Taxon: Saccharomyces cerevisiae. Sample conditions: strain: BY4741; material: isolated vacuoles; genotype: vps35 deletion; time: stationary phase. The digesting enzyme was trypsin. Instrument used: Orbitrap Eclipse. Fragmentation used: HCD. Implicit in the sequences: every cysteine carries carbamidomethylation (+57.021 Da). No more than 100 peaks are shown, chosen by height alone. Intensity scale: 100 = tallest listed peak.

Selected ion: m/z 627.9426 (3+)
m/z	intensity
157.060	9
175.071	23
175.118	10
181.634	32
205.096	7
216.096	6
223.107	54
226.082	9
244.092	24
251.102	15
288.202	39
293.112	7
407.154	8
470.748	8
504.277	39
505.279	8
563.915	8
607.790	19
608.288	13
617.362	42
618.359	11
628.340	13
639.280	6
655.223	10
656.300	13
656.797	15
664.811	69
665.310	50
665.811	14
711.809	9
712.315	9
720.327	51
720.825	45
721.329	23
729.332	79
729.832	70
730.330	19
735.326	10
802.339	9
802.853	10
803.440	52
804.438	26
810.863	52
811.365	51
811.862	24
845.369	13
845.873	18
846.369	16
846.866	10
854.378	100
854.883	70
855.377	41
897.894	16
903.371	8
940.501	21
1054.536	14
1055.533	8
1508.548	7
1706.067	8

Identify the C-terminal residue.
R, that is, arginine.

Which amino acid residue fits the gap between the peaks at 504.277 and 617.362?
The gap is 113.085, which matches leucine or isoleucine (L/I), residue mass 113.084.

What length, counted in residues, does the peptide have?
The peptide has 15 residues.

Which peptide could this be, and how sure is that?
SSSYENCNHWLSELR (0.99)

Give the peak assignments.
854.378 is y13++; 729.332 is y11++; 854.883 is y13++ iso1; 729.832 is y11++ iso1; 664.811 is y10++; 223.107 is int(SY-CO); 803.440 is y6; 810.863 is y12++; 811.365 is y12++ iso1; 720.327 is y11-H2O++; 665.310 is y10++ iso1; 720.825 is y11-H2O++ iso1; 617.362 is y5; 855.377 is y13++ iso2; 288.202 is y2; 504.277 is y4; 804.438 is y6 iso1; 811.862 is y12++ iso2; 244.092 is b3-H2O; 175.071 is b2; 721.329 is y11-H2O++ iso2; 940.501 is y7; 730.330 is y11++ iso2; 607.790 is y9++; 845.873 is y13-NH3++; 897.894 is y14++; 846.369 is y13-NH3++ iso1; 251.102 is int(SY); 656.797 is y10-NH3++ iso1; 1054.536 is y8; 665.811 is y10++ iso2; 608.288 is y9++ iso1; 656.300 is y10-NH3++; 845.369 is y13-H2O++; 175.118 is y1; 846.866 is y13-NH3++ iso2; 157.060 is b2-H2O; 505.279 is y4 iso1; 470.748 is y7++; 1055.533 is y8 iso1; 407.154 is b4-H2O; 293.112 is int(YE)

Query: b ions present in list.
b2.

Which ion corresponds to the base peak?
The ion y13++ accounts for m/z 854.378: the last 13 residues (SYENCNHWLSELR), charge 2+.

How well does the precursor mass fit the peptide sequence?
The expected m/z is 627.9443, making the error -2.8 ppm.